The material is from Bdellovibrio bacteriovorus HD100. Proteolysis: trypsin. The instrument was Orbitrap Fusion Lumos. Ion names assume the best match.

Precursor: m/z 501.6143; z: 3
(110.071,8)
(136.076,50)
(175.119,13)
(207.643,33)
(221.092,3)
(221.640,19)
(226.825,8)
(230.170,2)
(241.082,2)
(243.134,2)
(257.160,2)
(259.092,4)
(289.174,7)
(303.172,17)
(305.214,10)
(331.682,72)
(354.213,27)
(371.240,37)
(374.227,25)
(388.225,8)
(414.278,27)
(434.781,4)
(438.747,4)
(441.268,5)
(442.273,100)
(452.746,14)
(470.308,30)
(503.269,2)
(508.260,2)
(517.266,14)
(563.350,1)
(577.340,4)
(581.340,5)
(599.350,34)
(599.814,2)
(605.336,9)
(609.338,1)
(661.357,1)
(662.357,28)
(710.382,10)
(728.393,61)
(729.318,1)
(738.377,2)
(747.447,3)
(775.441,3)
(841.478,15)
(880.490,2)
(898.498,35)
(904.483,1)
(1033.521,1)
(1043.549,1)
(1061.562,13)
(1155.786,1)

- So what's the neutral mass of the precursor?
  M = (m/z − 1.00728) × 3 = 1501.821 Da.

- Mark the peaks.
  175.119: y1, 371.240: y3, 470.308: y4, 599.350: y5, 728.393: y6, 841.478: y7, 898.498: y8, 1061.562: y9, 442.273: b1, 221.640: b1++, 605.336: b2, 303.172: b2++, 662.357: b3, 331.682: b3++, 775.441: b4, 388.225: b4++, 904.483: b5, 452.746: b5++, 1033.521: b6, 517.266: b6++, 257.160: y2-NH3, 354.213: y3-NH3, 581.340: y5-H2O, 710.382: y6-H2O, 880.490: y8-H2O, 1043.549: y9-H2O, 508.260: b6-H2O++, 414.278: a1, 577.340: a2, 747.447: a4, 221.092: int YG, 241.082: int EE-H2O, 243.134: int IE, 259.092: int EE, 110.071: immonium H, 136.076: immonium Y, 305.214: intact tag

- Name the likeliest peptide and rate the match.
  [+304.2071]-HYGIEEVPVR
Posterior probability: 99%

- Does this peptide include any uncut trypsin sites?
  No, none.

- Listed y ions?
  y1, y3, y4, y5, y6, y7, y8 and y9.

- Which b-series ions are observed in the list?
  b1, b2, b3, b4, b5 and b6.

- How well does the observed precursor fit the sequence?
  Error -0.2 ppm vs. calculated m/z 501.6144.